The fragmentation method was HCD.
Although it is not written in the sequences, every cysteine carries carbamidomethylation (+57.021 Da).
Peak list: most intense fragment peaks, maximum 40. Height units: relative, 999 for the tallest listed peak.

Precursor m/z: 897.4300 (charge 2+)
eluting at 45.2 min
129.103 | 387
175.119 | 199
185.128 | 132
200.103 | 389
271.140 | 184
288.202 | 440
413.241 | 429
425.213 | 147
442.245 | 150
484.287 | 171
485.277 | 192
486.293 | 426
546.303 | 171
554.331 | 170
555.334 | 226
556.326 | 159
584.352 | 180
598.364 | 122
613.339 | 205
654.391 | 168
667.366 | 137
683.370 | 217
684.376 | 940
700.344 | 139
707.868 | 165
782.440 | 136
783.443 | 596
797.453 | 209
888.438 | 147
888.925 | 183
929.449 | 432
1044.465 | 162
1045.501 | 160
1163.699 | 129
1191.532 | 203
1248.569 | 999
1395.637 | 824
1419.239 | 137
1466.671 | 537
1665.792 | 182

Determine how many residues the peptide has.
Number of residues: 15.

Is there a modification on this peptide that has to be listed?
No modification to report.

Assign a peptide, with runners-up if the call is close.
KAQAFGFDQTFQSYR
Chance of being right: 99%
Other candidates: none

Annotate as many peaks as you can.
175.119 = y1 | 425.213 = y3 | 700.344 = y5 | 929.449 = y7 | 1044.465 = y8 | 1191.532 = y9 | 1248.569 = y10 | 1395.637 = y11 | 1466.671 = y12 | 1665.792 = y14 | 546.303 = b5 | 888.438 = prec-H2O(2+) | 888.925 = prec-NH3(2+) | 271.140 = internal AQA